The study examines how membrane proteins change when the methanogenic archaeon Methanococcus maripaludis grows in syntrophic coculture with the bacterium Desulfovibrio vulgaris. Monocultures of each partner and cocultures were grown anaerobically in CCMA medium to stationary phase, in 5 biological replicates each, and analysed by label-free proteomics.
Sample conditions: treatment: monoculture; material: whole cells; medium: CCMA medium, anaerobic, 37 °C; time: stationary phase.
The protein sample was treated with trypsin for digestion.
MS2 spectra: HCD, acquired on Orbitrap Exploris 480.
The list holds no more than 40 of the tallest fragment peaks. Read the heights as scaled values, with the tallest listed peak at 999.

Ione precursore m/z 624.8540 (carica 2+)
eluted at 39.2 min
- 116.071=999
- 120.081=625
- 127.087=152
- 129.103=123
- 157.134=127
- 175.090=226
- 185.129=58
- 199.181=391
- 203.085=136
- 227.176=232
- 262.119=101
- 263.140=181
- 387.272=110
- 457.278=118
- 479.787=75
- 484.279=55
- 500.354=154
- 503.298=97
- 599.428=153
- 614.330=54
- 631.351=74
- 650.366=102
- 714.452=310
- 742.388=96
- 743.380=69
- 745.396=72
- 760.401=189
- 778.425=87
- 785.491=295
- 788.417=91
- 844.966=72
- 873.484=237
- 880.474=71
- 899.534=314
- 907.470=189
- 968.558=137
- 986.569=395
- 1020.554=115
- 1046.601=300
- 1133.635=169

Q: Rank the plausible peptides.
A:
  ILEQFNKLFP: 0.99

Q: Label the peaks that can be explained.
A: 116.071 [y1] | 263.140 [y2] | 227.176 [b2] | 484.279 [b4] | 631.351 [b5] | 745.396 [b6] | 873.484 [b7] | 986.569 [b8] | 1133.635 [b9] | 968.558 [b8-H2O] | 199.181 [a2] | 262.119 [int FN] | 503.298 [int FNKL] | 120.081 [immonium F]